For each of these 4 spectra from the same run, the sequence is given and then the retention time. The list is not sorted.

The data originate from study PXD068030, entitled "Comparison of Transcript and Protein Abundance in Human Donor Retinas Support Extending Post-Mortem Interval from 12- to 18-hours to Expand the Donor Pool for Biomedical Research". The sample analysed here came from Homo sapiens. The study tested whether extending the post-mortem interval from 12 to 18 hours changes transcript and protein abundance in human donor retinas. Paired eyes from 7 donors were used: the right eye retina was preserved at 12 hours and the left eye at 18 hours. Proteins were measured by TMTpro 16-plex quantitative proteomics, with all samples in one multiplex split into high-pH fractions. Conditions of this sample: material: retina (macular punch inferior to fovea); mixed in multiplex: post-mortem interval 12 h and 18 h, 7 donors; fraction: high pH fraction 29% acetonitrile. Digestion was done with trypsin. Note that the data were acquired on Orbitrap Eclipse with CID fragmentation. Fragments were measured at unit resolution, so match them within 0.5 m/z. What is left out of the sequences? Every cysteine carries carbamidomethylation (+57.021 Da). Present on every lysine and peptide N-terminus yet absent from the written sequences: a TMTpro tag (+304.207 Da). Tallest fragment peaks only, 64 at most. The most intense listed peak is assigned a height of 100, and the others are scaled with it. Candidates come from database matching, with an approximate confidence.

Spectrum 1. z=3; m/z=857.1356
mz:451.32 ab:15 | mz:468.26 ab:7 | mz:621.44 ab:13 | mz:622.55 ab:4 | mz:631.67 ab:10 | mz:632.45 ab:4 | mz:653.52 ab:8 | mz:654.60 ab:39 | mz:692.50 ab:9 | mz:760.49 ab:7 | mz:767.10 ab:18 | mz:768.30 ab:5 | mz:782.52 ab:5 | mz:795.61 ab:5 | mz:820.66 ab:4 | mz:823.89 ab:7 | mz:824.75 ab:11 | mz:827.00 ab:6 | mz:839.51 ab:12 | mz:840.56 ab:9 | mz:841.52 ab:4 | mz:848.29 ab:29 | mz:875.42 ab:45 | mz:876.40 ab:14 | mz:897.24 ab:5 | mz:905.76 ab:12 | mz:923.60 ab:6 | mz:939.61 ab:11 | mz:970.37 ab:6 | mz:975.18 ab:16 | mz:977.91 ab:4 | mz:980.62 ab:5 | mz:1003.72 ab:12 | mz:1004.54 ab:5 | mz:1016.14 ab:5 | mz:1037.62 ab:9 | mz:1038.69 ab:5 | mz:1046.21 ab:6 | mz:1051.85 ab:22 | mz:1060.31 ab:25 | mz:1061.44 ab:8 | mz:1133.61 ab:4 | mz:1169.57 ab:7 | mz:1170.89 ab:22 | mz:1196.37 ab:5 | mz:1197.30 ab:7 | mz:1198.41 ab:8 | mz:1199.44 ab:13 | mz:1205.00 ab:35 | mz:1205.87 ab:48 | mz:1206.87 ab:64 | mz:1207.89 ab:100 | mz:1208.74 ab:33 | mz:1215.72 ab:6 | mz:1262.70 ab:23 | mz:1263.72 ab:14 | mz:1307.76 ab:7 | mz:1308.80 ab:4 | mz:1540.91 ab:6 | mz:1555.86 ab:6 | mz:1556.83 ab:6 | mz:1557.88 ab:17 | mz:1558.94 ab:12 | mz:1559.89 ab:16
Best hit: YYEDKPQGGACAGLK
Certainty: near certain, 99%
Ions assigned:
mz:451.32 ab:15 = y1 | mz:468.26 ab:7 = b1 | mz:621.44 ab:13 = y3 | mz:622.55 ab:4 = y3 M+1 | mz:631.67 ab:10 = unassigned | mz:632.45 ab:4 = unassigned | mz:653.52 ab:8 = unassigned | mz:654.60 ab:39 = b5++ | mz:692.50 ab:9 = y4 | mz:760.49 ab:7 = b3 | mz:767.10 ab:18 = b7++ | mz:768.30 ab:5 = unassigned | mz:782.52 ab:5 = unassigned | mz:795.61 ab:5 = b8++ | mz:820.66 ab:4 = unassigned | mz:823.89 ab:7 = b9++ | mz:824.75 ab:11 = unassigned | mz:827.00 ab:6 = unassigned | mz:839.51 ab:12 = unassigned | mz:840.56 ab:9 = unassigned | mz:841.52 ab:4 = unassigned | mz:848.29 ab:29 = y11++ | mz:875.42 ab:45 = b4 | mz:876.40 ab:14 = b4 M+1 | mz:897.24 ab:5 = unassigned | mz:905.76 ab:12 = y12++ | mz:923.60 ab:6 = y6 | mz:939.61 ab:11 = b11++ | mz:970.37 ab:6 = y13++ | mz:975.18 ab:16 = b12++ | mz:977.91 ab:4 = unassigned | mz:980.62 ab:5 = y7 | mz:1003.72 ab:12 = b13++ | mz:1004.54 ab:5 = unassigned | mz:1016.14 ab:5 = unassigned | mz:1037.62 ab:9 = y8 | mz:1038.69 ab:5 = y8 M+1 | mz:1046.21 ab:6 = unassigned | mz:1051.85 ab:22 = y14++ | mz:1060.31 ab:25 = b14++ | mz:1061.44 ab:8 = unassigned | mz:1133.61 ab:4 = unassigned | mz:1169.57 ab:7 = unassigned | mz:1170.89 ab:22 = unassigned | mz:1196.37 ab:5 = unassigned | mz:1197.30 ab:7 = unassigned | mz:1198.41 ab:8 = unassigned | mz:1199.44 ab:13 = unassigned | mz:1205.00 ab:35 = unassigned | mz:1205.87 ab:48 = unassigned | mz:1206.87 ab:64 = unassigned | mz:1207.89 ab:100 = unassigned | mz:1208.74 ab:33 = unassigned | mz:1215.72 ab:6 = unassigned | mz:1262.70 ab:23 = y10 | mz:1263.72 ab:14 = y10 M+1 | mz:1307.76 ab:7 = b5 | mz:1308.80 ab:4 = b5 M+1 | mz:1540.91 ab:6 = unassigned | mz:1555.86 ab:6 = unassigned | mz:1556.83 ab:6 = unassigned | mz:1557.88 ab:17 = unassigned | mz:1558.94 ab:12 = unassigned | mz:1559.89 ab:16 = unassigned
Retention time: 47.4 min

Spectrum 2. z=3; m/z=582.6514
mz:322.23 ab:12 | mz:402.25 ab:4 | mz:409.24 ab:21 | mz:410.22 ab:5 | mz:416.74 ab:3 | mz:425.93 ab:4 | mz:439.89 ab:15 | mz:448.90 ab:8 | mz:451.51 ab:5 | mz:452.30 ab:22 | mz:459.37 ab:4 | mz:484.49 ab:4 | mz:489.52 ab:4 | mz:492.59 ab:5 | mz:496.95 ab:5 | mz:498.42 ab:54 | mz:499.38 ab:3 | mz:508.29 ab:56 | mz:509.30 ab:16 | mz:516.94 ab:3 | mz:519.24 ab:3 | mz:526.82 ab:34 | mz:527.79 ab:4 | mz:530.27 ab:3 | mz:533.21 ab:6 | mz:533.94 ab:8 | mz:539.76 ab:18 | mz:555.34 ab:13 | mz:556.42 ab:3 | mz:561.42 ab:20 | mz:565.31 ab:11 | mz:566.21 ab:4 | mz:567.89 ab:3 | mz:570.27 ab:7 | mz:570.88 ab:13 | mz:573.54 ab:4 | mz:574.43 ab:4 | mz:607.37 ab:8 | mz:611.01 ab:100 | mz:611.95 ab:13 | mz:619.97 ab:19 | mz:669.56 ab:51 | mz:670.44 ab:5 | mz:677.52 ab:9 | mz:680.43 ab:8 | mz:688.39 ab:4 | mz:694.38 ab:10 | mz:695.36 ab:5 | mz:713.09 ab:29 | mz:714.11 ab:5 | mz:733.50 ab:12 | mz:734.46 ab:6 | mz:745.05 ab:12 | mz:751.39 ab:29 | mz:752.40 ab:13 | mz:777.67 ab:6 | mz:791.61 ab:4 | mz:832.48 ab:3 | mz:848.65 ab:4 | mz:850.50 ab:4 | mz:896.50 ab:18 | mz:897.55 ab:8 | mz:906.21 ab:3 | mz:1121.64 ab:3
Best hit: DIFSEVGSVVSFR
Certainty: near certain, 99%
Ions assigned:
mz:322.23 ab:12 = y2 | mz:402.25 ab:4 = unassigned | mz:409.24 ab:21 = y3 | mz:410.22 ab:5 = y3 M+1 | mz:416.74 ab:3 = unassigned | mz:425.93 ab:4 = y8++ | mz:439.89 ab:15 = unassigned | mz:448.90 ab:8 = unassigned | mz:451.51 ab:5 = unassigned | mz:452.30 ab:22 = unassigned | mz:459.37 ab:4 = unassigned | mz:484.49 ab:4 = unassigned | mz:489.52 ab:4 = unassigned | mz:492.59 ab:5 = unassigned | mz:496.95 ab:5 = unassigned | mz:498.42 ab:54 = b6++ | mz:499.38 ab:3 = unassigned | mz:508.29 ab:56 = y4 | mz:509.30 ab:16 = y4 M+1 | mz:516.94 ab:3 = unassigned | mz:519.24 ab:3 = unassigned | mz:526.82 ab:34 = b7++ | mz:527.79 ab:4 = unassigned | mz:530.27 ab:3 = unassigned | mz:533.21 ab:6 = unassigned | mz:533.94 ab:8 = y10++ | mz:539.76 ab:18 = unassigned | mz:555.34 ab:13 = unassigned | mz:556.42 ab:3 = unassigned | mz:561.42 ab:20 = b8-H2O++ | mz:565.31 ab:11 = unassigned | mz:566.21 ab:4 = unassigned | mz:567.89 ab:3 = unassigned | mz:570.27 ab:7 = b8++ | mz:570.88 ab:13 = unassigned | mz:573.54 ab:4 = unassigned | mz:574.43 ab:4 = unassigned | mz:607.37 ab:8 = unassigned | mz:611.01 ab:100 = b9-H2O++ | mz:611.95 ab:13 = unassigned | mz:619.97 ab:19 = b9++ | mz:669.56 ab:51 = b10++ | mz:670.44 ab:5 = unassigned | mz:677.52 ab:9 = unassigned | mz:680.43 ab:8 = b3 | mz:688.39 ab:4 = unassigned | mz:694.38 ab:10 = y6 | mz:695.36 ab:5 = y6 M+1 | mz:713.09 ab:29 = b11++ | mz:714.11 ab:5 = unassigned | mz:733.50 ab:12 = unassigned | mz:734.46 ab:6 = unassigned | mz:745.05 ab:12 = unassigned | mz:751.39 ab:29 = y7 | mz:752.40 ab:13 = y7 M+1 | mz:777.67 ab:6 = unassigned | mz:791.61 ab:4 = unassigned | mz:832.48 ab:3 = y8-H2O | mz:848.65 ab:4 = unassigned | mz:850.50 ab:4 = y8 | mz:896.50 ab:18 = b5 | mz:897.55 ab:8 = b5 M+1 | mz:906.21 ab:3 = unassigned | mz:1121.64 ab:3 = unassigned
Retention time: 89.9 min

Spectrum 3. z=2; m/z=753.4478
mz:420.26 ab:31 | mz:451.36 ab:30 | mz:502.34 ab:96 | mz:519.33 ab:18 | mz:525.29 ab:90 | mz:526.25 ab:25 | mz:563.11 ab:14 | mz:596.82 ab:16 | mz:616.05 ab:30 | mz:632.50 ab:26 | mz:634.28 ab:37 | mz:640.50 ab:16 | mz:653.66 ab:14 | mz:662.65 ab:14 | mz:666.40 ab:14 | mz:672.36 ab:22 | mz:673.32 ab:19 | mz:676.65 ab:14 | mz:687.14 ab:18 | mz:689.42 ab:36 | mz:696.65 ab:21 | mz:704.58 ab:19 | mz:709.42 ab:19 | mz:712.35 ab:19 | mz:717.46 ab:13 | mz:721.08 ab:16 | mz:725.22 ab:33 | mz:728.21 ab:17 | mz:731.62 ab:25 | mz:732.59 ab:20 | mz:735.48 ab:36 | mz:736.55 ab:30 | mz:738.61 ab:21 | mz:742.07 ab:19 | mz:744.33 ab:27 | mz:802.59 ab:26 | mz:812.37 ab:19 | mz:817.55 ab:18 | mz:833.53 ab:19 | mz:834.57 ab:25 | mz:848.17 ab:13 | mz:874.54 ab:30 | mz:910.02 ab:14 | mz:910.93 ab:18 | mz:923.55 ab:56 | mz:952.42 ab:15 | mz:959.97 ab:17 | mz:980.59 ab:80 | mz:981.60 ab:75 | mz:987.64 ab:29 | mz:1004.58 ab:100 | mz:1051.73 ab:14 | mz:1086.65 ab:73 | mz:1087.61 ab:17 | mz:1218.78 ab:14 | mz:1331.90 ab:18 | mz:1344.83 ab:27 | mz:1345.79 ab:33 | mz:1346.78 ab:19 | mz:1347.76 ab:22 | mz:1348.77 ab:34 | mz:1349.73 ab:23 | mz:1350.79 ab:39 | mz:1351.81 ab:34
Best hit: DVLGISDTLIR
Certainty: near certain, 99%
Ions assigned:
mz:420.26 ab:31 = b1 | mz:451.36 ab:30 = unassigned | mz:502.34 ab:96 = y4 | mz:519.33 ab:18 = b2 | mz:525.29 ab:90 = unassigned | mz:526.25 ab:25 = unassigned | mz:563.11 ab:14 = unassigned | mz:596.82 ab:16 = unassigned | mz:616.05 ab:30 = unassigned | mz:632.50 ab:26 = b3 | mz:634.28 ab:37 = unassigned | mz:640.50 ab:16 = unassigned | mz:653.66 ab:14 = unassigned | mz:662.65 ab:14 = unassigned | mz:666.40 ab:14 = unassigned | mz:672.36 ab:22 = unassigned | mz:673.32 ab:19 = unassigned | mz:676.65 ab:14 = unassigned | mz:687.14 ab:18 = unassigned | mz:689.42 ab:36 = b4 | mz:696.65 ab:21 = unassigned | mz:704.58 ab:19 = unassigned | mz:709.42 ab:19 = unassigned | mz:712.35 ab:19 = unassigned | mz:717.46 ab:13 = unassigned | mz:721.08 ab:16 = unassigned | mz:725.22 ab:33 = unassigned | mz:728.21 ab:17 = unassigned | mz:731.62 ab:25 = unassigned | mz:732.59 ab:20 = unassigned | mz:735.48 ab:36 = unassigned | mz:736.55 ab:30 = unassigned | mz:738.61 ab:21 = unassigned | mz:742.07 ab:19 = unassigned | mz:744.33 ab:27 = precursor-H2O++ | mz:802.59 ab:26 = b5 | mz:812.37 ab:19 = unassigned | mz:817.55 ab:18 = y7 | mz:833.53 ab:19 = unassigned | mz:834.57 ab:25 = unassigned | mz:848.17 ab:13 = unassigned | mz:874.54 ab:30 = y8 | mz:910.02 ab:14 = unassigned | mz:910.93 ab:18 = unassigned | mz:923.55 ab:56 = unassigned | mz:952.42 ab:15 = unassigned | mz:959.97 ab:17 = unassigned | mz:980.59 ab:80 = unassigned | mz:981.60 ab:75 = unassigned | mz:987.64 ab:29 = y9 | mz:1004.58 ab:100 = b7 | mz:1051.73 ab:14 = unassigned | mz:1086.65 ab:73 = y10 | mz:1087.61 ab:17 = unassigned | mz:1218.78 ab:14 = b9 | mz:1331.90 ab:18 = b10 | mz:1344.83 ab:27 = unassigned | mz:1345.79 ab:33 = unassigned | mz:1346.78 ab:19 = unassigned | mz:1347.76 ab:22 = unassigned | mz:1348.77 ab:34 = unassigned | mz:1349.73 ab:23 = unassigned | mz:1350.79 ab:39 = unassigned | mz:1351.81 ab:34 = unassigned
Retention time: 74.1 min

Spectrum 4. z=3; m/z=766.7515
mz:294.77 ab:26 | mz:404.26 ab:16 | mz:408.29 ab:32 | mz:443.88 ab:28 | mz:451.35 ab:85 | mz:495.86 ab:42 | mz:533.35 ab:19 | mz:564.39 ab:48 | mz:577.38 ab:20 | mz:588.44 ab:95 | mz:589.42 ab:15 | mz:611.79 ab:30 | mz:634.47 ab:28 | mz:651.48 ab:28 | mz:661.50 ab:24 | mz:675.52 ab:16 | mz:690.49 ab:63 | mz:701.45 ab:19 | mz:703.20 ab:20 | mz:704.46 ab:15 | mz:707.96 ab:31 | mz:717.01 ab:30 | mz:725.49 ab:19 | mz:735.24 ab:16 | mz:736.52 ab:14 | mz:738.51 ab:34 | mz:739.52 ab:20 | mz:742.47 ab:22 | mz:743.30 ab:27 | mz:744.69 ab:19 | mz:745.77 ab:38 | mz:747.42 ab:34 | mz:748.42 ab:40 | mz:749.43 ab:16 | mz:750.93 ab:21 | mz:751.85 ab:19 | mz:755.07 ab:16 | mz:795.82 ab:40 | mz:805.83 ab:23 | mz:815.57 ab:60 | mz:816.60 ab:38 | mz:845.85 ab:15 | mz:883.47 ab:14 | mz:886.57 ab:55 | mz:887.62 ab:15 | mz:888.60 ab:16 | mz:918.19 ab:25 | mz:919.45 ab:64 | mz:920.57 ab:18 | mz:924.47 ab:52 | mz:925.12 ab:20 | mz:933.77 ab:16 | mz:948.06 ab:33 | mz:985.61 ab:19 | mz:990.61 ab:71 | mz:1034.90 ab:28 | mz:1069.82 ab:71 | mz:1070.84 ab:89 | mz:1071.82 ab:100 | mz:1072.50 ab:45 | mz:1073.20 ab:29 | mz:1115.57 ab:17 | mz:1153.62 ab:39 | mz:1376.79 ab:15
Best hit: VETIGDAYCVAGGLHK
Certainty: near certain, 99%
Ions assigned:
mz:294.77 ab:26 = y2++ | mz:404.26 ab:16 = b1 | mz:408.29 ab:32 = y5++ | mz:443.88 ab:28 = y6++ | mz:451.35 ab:85 = y1 | mz:495.86 ab:42 = unassigned | mz:533.35 ab:19 = b2 | mz:564.39 ab:48 = unassigned | mz:577.38 ab:20 = b8++ | mz:588.44 ab:95 = y2 | mz:589.42 ab:15 = y2 M+1 | mz:611.79 ab:30 = unassigned | mz:634.47 ab:28 = b3 | mz:651.48 ab:28 = unassigned | mz:661.50 ab:24 = unassigned | mz:675.52 ab:16 = unassigned | mz:690.49 ab:63 = y10++ | mz:701.45 ab:19 = y3 | mz:703.20 ab:20 = unassigned | mz:704.46 ab:15 = unassigned | mz:707.96 ab:31 = unassigned | mz:717.01 ab:30 = unassigned | mz:725.49 ab:19 = unassigned | mz:735.24 ab:16 = unassigned | mz:736.52 ab:14 = unassigned | mz:738.51 ab:34 = unassigned | mz:739.52 ab:20 = unassigned | mz:742.47 ab:22 = b11++ | mz:743.30 ab:27 = unassigned | mz:744.69 ab:19 = unassigned | mz:745.77 ab:38 = unassigned | mz:747.42 ab:34 = b4 | mz:748.42 ab:40 = unassigned | mz:749.43 ab:16 = unassigned | mz:750.93 ab:21 = unassigned | mz:751.85 ab:19 = unassigned | mz:755.07 ab:16 = unassigned | mz:795.82 ab:40 = unassigned | mz:805.83 ab:23 = unassigned | mz:815.57 ab:60 = y5 | mz:816.60 ab:38 = y5 M+1 | mz:845.85 ab:15 = unassigned | mz:883.47 ab:14 = y14++ | mz:886.57 ab:55 = y6 | mz:887.62 ab:15 = y6 M+1 | mz:888.60 ab:16 = unassigned | mz:918.19 ab:25 = unassigned | mz:919.45 ab:64 = b6 | mz:920.57 ab:18 = b6 M+1 | mz:924.47 ab:52 = b15++ | mz:925.12 ab:20 = unassigned | mz:933.77 ab:16 = unassigned | mz:948.06 ab:33 = y15++ | mz:985.61 ab:19 = y7 | mz:990.61 ab:71 = b7 | mz:1034.90 ab:28 = unassigned | mz:1069.82 ab:71 = unassigned | mz:1070.84 ab:89 = unassigned | mz:1071.82 ab:100 = unassigned | mz:1072.50 ab:45 = unassigned | mz:1073.20 ab:29 = unassigned | mz:1115.57 ab:17 = unassigned | mz:1153.62 ab:39 = b8 | mz:1376.79 ab:15 = unassigned
Retention time: 63.0 min